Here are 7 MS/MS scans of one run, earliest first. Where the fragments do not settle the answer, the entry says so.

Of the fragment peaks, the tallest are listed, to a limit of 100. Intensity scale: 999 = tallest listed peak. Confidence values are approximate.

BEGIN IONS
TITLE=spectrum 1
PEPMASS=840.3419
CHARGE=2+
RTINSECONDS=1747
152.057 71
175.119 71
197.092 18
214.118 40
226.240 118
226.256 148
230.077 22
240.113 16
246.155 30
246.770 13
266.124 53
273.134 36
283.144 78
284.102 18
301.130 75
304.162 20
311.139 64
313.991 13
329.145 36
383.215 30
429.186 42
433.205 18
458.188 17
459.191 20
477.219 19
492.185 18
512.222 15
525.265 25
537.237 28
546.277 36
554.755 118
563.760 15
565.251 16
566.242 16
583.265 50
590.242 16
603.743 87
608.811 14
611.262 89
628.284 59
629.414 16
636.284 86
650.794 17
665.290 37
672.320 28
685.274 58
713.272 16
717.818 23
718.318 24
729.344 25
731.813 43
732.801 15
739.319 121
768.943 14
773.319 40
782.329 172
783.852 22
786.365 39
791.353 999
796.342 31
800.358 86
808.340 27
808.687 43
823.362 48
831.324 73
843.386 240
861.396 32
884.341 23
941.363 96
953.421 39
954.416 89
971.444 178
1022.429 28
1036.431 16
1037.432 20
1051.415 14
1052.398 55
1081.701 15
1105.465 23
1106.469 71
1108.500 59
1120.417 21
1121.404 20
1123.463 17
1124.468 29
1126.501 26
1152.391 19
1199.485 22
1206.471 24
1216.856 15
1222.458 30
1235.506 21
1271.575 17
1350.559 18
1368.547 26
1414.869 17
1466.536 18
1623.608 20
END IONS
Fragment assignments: y1 = 175.12; y2 = 246.16; y3 = 383.22; y4 = 546.28; y5 = 713.27; y8 = 884.34; y9 = 941.36; y11 = 1206.47; y11++ = 603.74; y12++ = 685.27; b2 = 311.14; b4 = 611.26; b5 = 739.32; b6 = 796.34; y6-H3PO4 = 672.32; y7-H3PO4 = 729.34; y8-H3PO4 = 786.37; y9-H3PO4 = 843.39; y10-H3PO4 = 971.44; y10-H2O = 1051.42; y10-NH3 = 1052.40; y11-H3PO4 = 1108.50; y11-H3PO4++ = 554.76; y12-H3PO4 = 1271.58; y12-H3PO4++ = 636.28; y13-H3PO4++ = 717.82; b10-H3PO4 = 1036.43; b11-H3PO4 = 1199.49; a2 = 283.14; a4 = 583.27; p-H3PO4++ = 791.35; internal-HQ = 266.12; internal-YH-CO = 273.13; internal-YH = 301.13; internal-YHQ = 429.19; y13-H3PO4++ isotope = 718.32; b10-H3PO4 isotope = 1037.43
Ranked matches:
#1 FYYHQGGGGS[+79.9663]YHAR (very strong, 99%)

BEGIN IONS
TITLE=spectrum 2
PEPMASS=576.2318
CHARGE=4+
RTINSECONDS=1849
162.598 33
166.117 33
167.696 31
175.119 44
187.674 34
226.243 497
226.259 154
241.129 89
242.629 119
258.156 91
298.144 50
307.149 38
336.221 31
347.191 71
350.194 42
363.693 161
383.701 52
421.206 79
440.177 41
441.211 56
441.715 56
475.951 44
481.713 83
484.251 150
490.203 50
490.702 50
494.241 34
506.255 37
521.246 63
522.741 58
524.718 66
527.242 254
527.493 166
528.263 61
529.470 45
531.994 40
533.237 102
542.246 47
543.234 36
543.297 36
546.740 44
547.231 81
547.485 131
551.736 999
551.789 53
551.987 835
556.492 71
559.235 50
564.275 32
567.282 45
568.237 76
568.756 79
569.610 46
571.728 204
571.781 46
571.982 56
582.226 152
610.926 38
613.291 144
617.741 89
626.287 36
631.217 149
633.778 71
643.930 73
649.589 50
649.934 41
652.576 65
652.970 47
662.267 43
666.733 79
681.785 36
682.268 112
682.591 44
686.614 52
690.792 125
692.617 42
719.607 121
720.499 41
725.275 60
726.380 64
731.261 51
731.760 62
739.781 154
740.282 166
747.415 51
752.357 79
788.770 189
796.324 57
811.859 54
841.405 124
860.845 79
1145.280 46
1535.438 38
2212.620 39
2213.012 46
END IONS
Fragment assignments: y3 = 347.19; y4 = 484.25; y4++ = 242.63; y5 = 613.29; y5++ = 307.15; y6 = 726.38; y6++ = 363.69; y7 = 841.41; y7++ = 421.21; y9++ = 521.25; b2 = 258.16; b8++ = 490.20; b10++ = 631.22; b11++ = 666.73; b12++ = 731.26; b13++ = 788.77; b16+++ = 652.58; y5-H2O++ = 298.14; b2-NH3 = 241.13; b7-H3PO4++ = 383.70; b8-H3PO4++ = 441.21; b9-H3PO4++ = 524.72; b10-H3PO4++ = 582.23; b11-H3PO4++ = 617.74; b13-H3PO4++ = 739.78; b14-H3PO4++ = 796.32; b15-H3PO4++ = 860.85; p-H3PO4++++ = 551.74; p-H2O++++ = 571.73; b8-H3PO4++ isotope = 441.72; b8++ isotope = 490.70; p-H3PO4++++ isotope = 551.99; p-H2O++++ isotope = 571.98; b12++ isotope = 731.76; b13-H3PO4++ isotope = 740.28
Ranked matches:
#1 TRPGRES[+79.9663]DS[+79.9663]DAEDLEHAEK (very strong, 99%)

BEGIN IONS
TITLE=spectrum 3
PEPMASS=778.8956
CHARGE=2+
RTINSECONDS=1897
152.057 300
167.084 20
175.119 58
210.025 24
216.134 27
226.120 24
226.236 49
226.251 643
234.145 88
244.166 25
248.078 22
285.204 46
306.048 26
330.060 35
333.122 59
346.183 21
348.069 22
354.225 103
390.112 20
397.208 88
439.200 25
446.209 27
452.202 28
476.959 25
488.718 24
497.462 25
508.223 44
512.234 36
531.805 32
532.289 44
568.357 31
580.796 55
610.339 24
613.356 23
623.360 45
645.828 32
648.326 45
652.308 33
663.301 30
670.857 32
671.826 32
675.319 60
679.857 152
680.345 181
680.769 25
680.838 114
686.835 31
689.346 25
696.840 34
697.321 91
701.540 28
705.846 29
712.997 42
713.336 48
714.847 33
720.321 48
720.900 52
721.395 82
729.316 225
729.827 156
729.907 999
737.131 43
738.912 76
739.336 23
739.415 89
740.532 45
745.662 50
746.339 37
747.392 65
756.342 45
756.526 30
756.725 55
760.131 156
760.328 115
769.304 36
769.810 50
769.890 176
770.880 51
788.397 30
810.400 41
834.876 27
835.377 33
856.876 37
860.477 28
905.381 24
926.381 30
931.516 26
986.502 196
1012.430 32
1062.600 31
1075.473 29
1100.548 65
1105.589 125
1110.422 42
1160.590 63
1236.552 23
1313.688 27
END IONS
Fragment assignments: y2 = 234.15; y3 = 397.21; y4 = 512.23; y6 = 697.32; y7 = 810.40; y10 = 1105.59; y12++ = 714.85; b2 = 285.20; b3 = 452.20; b5 = 648.33; b6 = 747.39; b7 = 860.48; b8 = 931.52; b10 = 1160.59; b10++ = 580.80; b12++ = 705.85; y2-H2O = 216.13; b3-H3PO4 = 354.23; b10-H3PO4 = 1062.60; b10-H3PO4++ = 531.81; b12-H2O++ = 696.84; p-H3PO4++ = 729.91; p-H2O++ = 769.89
Ranked matches:
#1 KRS[+79.9663]PVVIANDYSK (very strong, 99%)

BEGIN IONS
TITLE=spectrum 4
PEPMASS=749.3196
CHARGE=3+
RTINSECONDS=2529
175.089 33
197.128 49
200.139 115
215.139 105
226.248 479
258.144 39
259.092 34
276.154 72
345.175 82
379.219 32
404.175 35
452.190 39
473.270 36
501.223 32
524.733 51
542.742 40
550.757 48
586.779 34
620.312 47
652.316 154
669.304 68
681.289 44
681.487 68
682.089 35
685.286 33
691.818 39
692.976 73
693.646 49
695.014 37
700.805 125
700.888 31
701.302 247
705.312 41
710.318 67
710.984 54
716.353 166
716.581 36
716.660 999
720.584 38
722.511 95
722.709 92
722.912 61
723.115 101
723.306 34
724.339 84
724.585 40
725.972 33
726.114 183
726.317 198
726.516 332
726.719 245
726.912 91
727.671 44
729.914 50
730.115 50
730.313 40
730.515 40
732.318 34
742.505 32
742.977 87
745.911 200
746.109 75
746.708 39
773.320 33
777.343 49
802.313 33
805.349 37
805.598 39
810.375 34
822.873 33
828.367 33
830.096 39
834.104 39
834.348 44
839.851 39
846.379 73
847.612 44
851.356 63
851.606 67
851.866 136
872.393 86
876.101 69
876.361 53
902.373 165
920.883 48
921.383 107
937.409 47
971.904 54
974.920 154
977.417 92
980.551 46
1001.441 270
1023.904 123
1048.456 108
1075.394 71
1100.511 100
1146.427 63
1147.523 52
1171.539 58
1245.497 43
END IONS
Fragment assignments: y2 = 276.15; y8 = 1075.39; y9 = 1146.43; y10 = 1245.50; y17++ = 1023.90; b2 = 200.14; b7 = 773.32; b8 = 902.37; b9 = 1001.44; b9++ = 501.22; b10 = 1100.51; b10++ = 550.76; b11 = 1171.54; y2-H2O = 258.14; y3-H3PO4 = 345.18; y4-H3PO4 = 473.27; y7-H3PO4 = 846.38; y8-H3PO4 = 977.42; y9-H3PO4 = 1048.46; y9-H3PO4++ = 524.73; y10-H3PO4 = 1147.52; y17-H3PO4++ = 974.92; p-H3PO4+++ = 716.66
Ranked matches:
#1 AKGEEEEEVVAMEEDKS[+79.9663]EK (very strong, 99%)

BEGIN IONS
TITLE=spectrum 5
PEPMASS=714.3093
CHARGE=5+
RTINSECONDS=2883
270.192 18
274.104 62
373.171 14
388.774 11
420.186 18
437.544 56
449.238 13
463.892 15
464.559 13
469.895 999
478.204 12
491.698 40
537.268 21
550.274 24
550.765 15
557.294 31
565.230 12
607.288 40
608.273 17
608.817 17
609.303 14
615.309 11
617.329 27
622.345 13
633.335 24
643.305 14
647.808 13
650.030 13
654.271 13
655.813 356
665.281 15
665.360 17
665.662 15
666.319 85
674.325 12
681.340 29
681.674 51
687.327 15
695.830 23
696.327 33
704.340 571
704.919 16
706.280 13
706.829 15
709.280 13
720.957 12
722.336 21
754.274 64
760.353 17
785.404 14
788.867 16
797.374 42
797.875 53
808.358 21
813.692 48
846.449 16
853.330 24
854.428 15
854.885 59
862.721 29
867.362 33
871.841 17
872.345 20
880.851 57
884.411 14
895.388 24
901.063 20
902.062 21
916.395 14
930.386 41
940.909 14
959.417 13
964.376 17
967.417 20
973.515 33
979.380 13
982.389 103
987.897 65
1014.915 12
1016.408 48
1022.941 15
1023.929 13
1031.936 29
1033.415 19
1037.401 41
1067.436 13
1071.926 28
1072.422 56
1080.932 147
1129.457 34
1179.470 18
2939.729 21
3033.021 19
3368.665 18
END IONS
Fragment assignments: y8++ = 449.24; y11++ = 607.29; y12++ = 655.81; y12+++ = 437.54; y13++ = 704.34; y13+++ = 469.90; y15++ = 797.37; y16++ = 854.89; y20+++ = 722.34; y21+++ = 760.35; y22+++ = 813.69; y23+++ = 862.72; y24+++ = 901.06; b2 = 270.19; b6 = 754.27; b7 = 867.36; b8 = 982.39; b8++ = 491.70; b9 = 1129.46; b9++ = 565.23; b14++ = 880.85; b15++ = 930.39; b16++ = 987.90; b17++ = 1016.41; b18++ = 1080.93; b18+++ = 720.96; y13-NH3++ = 695.83; y15-NH3++ = 788.87; b8-H3PO4 = 884.41; b8-H2O = 964.38; b14-H2O++ = 871.84; b14-NH3++ = 872.35; b16-NH3++ = 979.38; b17-H3PO4++ = 967.42; b18-H3PO4++ = 1031.94; b18-H2O++ = 1071.93; b18-NH3++ = 1072.42; y13-NH3++ isotope = 696.33; y15++ isotope = 797.88
Ranked matches:
#1 LRS[+79.9663]SDDLDFC[+57.0215]NDKNVDGEPPNSDRPASSSHR (weak, 55%)
#2 LRSS[+79.9663]DDLDFC[+57.0215]NDKNVDGEPPNSDRPASSSHR (weak, 45%)
Localization is not certain.

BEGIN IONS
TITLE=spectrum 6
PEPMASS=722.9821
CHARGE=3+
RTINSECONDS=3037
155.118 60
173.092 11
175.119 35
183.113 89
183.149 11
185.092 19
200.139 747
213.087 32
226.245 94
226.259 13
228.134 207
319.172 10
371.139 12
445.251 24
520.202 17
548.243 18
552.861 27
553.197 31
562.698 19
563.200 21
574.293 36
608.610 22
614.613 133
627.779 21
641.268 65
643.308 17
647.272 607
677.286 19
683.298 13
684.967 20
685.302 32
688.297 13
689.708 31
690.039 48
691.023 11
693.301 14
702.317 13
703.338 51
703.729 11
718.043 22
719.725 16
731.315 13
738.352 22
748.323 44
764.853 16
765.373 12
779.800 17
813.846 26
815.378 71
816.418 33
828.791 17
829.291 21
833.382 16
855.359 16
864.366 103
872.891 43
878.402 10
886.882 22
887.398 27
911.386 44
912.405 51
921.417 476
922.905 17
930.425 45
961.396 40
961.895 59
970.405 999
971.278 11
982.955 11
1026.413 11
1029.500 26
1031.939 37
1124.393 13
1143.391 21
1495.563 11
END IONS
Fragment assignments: y1 = 175.12; y4 = 445.25; y5 = 574.29; y6 = 703.34; y7 = 816.42; y10++ = 627.78; y13++ = 813.85; y14++ = 864.37; y16++ = 970.41; y16+++ = 647.27; y17+++ = 684.97; b2 = 228.13; y11-H3PO4++ = 643.31; y11-H2O++ = 683.30; y13-H3PO4++ = 764.85; y14-H3PO4++ = 815.38; y14-H2O++ = 855.36; y15-H3PO4++ = 872.89; y16-H3PO4++ = 921.42; y16-H2O++ = 961.40; y16-NH3++ = 961.90; a2 = 200.14; internal-PD-CO = 185.09; internal-PD = 213.09; y17+++ isotope = 685.30
Ranked matches:
#1 NLPDTNEERS[+79.9663]DIEENGVR (very strong, 99%)

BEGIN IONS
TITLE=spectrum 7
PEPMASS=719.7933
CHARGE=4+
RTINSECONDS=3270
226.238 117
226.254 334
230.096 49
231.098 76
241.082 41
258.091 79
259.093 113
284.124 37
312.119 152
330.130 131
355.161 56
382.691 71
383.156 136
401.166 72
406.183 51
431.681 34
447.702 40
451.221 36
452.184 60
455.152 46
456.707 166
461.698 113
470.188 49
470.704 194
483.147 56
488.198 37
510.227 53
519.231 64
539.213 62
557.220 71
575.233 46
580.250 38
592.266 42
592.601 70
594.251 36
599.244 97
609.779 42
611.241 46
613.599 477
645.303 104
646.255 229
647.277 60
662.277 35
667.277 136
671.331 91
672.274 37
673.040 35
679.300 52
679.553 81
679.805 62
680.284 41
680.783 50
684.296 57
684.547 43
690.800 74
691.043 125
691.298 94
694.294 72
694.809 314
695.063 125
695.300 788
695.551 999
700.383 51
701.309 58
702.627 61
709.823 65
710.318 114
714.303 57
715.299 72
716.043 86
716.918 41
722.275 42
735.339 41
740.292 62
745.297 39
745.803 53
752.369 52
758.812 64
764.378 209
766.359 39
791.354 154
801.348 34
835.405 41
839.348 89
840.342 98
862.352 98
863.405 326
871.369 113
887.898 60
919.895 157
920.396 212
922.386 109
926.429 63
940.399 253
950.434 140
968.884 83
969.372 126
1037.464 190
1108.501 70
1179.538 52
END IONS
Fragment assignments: y5++ = 383.16; y6 = 862.35; y6++ = 431.68; y9++ = 594.25; y11++ = 694.29; y12++ = 758.81; y13++ = 840.34; y15++ = 968.88; y15+++ = 646.26; y21++++ = 662.28; b4 = 483.15; b5 = 611.24; b6 = 740.29; b7 = 839.35; b8 = 940.40; b8++ = 470.70; b9 = 1037.46; b9++ = 519.23; b10++ = 599.24; b11++ = 680.78; b12++ = 745.30; b17+++ = 672.27; y6-H3PO4 = 764.38; y6-H3PO4++ = 382.69; y7-H3PO4++ = 451.22; y10-H3PO4++ = 609.78; y11-H3PO4++ = 645.30; y12-H3PO4++ = 709.82; y13-H3PO4++ = 791.35; y14-H3PO4++ = 871.37; y15-H3PO4++ = 919.90; b6-H2O = 722.28; b8-H2O = 922.39; b8-H2O++ = 461.70; b9-H2O++ = 510.23; a4 = 455.15; p-H3PO4++++ = 695.30; p-H2O++++ = 715.30; internal-EAE-H2O = 312.12; internal-EAE = 330.13; p-H3PO4++++ isotope = 695.55; b12++ isotope = 745.80; y15-H3PO4++ isotope = 920.40
Ranked matches:
#1 DDDHKEVTPC[+57.0215]YEAETSHPLYM[+15.9949]S[+79.9663]R (very strong, 99%)

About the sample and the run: Sample from Arabidopsis thaliana. Recorded for this sample: strain: Col-0; genotype: wild type; material: root; treatment: abscisic acid (ABA); dose: 50 µM; time: 0 min; extract: phosphopeptide enrichment (HAMMOC). Digestion protease: trypsin. Instrument used: Q Exactive. Fragmentation used: HCD.